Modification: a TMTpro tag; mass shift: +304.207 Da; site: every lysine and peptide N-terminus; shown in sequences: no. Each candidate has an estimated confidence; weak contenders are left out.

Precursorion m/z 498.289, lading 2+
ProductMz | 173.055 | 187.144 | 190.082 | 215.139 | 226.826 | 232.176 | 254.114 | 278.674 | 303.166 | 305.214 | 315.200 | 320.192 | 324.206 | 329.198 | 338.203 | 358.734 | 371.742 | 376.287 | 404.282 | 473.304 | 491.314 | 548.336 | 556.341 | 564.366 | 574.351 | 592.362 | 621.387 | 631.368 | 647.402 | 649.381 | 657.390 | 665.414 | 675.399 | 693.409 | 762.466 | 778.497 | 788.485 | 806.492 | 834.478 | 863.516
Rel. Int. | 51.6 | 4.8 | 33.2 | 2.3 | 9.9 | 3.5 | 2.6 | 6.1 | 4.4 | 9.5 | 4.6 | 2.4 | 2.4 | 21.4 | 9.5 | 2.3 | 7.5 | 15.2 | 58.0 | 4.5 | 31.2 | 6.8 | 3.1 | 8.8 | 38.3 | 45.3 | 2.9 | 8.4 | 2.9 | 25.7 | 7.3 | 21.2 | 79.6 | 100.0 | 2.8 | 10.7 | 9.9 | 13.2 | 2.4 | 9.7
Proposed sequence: VSTTLGN
Est. probability: 0.99
Competing matches: nothing close
PTMs: only the fixed ones
Chemical formula: C36[13C]7H75N9[15N]2O15
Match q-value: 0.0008
Precursor neutral mass: 994.563 Da
Order not fixed by the main ion series: none
Fragment ions: 190.08 y2; 303.17 y3; 404.28 b1; 491.31 b2; 592.36 b3; 693.41 b4; 806.49 b5; 863.52 b6; 173.06 y2-NH3; 473.30 b2-H2O; 574.35 b3-H2O; 675.40 b4-H2O; 788.49 b5-H2O; 376.29 a1; 564.37 a3; 665.41 a4; 778.50 a5; 187.14 int. TL-CO; 215.14 int. TL; 305.21 cleaved tag

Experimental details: The digestion used trypsin. Instrument: Orbitrap Fusion Lumos.